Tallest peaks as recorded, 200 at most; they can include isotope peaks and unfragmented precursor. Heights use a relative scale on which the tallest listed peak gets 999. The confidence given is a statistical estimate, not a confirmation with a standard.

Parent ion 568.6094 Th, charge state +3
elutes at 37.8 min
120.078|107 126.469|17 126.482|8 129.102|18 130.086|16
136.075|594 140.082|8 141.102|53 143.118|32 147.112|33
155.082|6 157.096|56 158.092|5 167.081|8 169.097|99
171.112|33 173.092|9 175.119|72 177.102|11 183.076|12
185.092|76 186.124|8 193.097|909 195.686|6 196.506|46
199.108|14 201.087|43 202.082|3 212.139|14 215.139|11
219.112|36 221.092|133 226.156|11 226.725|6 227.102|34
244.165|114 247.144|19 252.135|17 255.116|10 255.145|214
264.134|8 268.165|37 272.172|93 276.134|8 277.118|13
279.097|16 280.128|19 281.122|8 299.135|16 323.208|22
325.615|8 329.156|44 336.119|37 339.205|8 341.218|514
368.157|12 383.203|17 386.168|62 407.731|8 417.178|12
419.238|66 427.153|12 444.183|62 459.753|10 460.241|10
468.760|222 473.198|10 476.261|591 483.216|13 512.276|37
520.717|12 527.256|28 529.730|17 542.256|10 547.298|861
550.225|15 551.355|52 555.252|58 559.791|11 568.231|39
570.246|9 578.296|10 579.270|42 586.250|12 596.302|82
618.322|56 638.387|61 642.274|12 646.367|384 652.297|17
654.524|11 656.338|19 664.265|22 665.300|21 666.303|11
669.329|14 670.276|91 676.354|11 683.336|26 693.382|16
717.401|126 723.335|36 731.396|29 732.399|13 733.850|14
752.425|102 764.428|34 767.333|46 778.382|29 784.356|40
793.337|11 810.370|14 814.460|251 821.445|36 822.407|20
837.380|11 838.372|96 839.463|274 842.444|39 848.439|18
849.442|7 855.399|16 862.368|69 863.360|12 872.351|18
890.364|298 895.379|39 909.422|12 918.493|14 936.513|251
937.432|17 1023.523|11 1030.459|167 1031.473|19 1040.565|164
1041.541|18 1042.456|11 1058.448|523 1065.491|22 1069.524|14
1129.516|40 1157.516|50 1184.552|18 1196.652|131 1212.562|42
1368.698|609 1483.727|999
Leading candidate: GYDGDRPEPAVAGFPR, firm
PTMs: none
Chemical formula: C75H110N22O24
Calculated mass: 1702.8063 Da
Precursor error: +0.0 ppm
Intensity explained: 66%
Neutral mass: 1702.806 Da
Order not fixed by the main ion series: G1-Y2, P7-E8
Peaks accounted for: immonium Y (136.075); internal-PA-CO (141.102); internal-AV-CO (143.118); y1-NH3+ (158.092); internal-PA (169.097); internal-AV (171.112); y1+ (175.119); a2+ (193.097); internal-PE-CO (199.108); b2+ (221.092); internal-PE (227.102); y2-NH3+ (255.145); internal-PAV (268.165); y2+ (272.172); internal-AGF (276.134); internal-YD (279.097); internal-GDR (329.156); b3+ (336.119); internal-RPE (383.203); y8++ (407.731); y3+ (419.238); internal-DGDR (444.183); y4+ (476.261); b10++ (529.730); y5+ (547.298); b11++ (579.270); y6+ (646.367); y12++ (656.338); b6+ (664.265); y7+ (717.401); y14-NH3++ (733.850); y8+ (814.460); a8+ (862.368); b8-H2O+ (872.351); b8+ (890.364); y10-NH3+ (1023.523); a10+ (1030.459); b10+ (1058.448); b11+ (1157.516); y11+ (1196.652); y13+ (1368.698); y14+ (1483.727)

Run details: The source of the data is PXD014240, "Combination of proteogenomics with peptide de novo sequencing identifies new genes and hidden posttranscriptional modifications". Sample from Sordaria macrospora. Conditions of this sample: strain: R19027 (wild type); genotype: wild type; genome: PRJNA391581; material: mycelium; time: 7 days; medium: BMM liquid medium; method: trypsin digestion, pH 8. Proteins were proteolysed with trypsin.